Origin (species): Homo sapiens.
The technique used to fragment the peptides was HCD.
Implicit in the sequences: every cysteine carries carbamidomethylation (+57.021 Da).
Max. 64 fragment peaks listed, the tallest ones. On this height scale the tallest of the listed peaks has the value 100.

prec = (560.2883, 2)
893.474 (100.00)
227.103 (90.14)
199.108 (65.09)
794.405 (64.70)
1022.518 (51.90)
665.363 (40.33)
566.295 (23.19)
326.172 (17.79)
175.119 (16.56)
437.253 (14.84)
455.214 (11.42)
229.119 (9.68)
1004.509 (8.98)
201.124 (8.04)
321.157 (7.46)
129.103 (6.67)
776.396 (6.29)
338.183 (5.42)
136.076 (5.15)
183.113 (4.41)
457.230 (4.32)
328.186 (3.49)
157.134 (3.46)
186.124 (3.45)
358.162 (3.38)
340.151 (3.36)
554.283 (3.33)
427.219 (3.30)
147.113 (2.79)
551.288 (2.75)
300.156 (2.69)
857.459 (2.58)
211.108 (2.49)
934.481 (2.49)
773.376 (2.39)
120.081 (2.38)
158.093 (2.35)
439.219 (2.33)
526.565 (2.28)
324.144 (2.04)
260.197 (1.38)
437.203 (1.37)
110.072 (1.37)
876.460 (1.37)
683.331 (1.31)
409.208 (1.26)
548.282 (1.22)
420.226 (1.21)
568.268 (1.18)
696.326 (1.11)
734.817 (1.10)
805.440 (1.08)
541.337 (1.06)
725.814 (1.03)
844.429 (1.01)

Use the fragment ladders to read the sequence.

The precursor at m/z 560.2883, charge 2+, has a neutral mass of 1118.562 Da.

y ions read from the C-terminal end; the starting point is water plus a proton (19.018):
y1 175.119: +156.101 = R
y2 338.183: +163.064 = Y
y3 437.253: +99.070 = V
y4 566.295: +129.042 = E
y5 665.363: +99.068 = V
y6 794.405: +129.042 = E
y7 893.474: +99.069 = V
y8 1022.518: +129.044 = E
MH+ - last y ion: 97.05 = P

Here is the b series, read from the N-terminus and starting from a proton (1.007):
b2 227.103: +226.096 = a gap consistent with E + P
b3 326.172: +99.069 = V
b4 455.214: +129.042 = E
b5 554.283: +99.069 = V
b6 683.331: +129.048 = E
Last b ion to MH+ minus water: 418.23 = residues not identified by this step

Match: PEVEVEVYR, calculated mass 1118.561 Da.

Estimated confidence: 99%
Assignments: 136.08 (Y immonium), 158.09 (y1-NH3), 175.12 (y1), 199.11 (a2), 201.12 (internal EV-CO), 211.11 (internal EV-H2O), 227.10 (b2), 229.12 (internal EV), 321.16 (y2-NH3), 326.17 (b3), 328.19 (internal VEV), 338.18 (y2), 340.15 (internal EVE-H2O), 358.16 (internal EVE), 420.23 (y3-NH3), 427.22 (a4), 437.20 (b4-H2O), 437.25 (y3), 455.21 (b4), 457.23 (internal EVEV), 548.28 (y4-H2O), 551.29 (parent-H2O 2+), 554.28 (b5), 566.30 (y4), 665.36 (y5), 683.33 (b6), 776.40 (y6-H2O), 794.41 (y6), 893.47 (y7), 1004.51 (y8-H2O), 1022.52 (y8)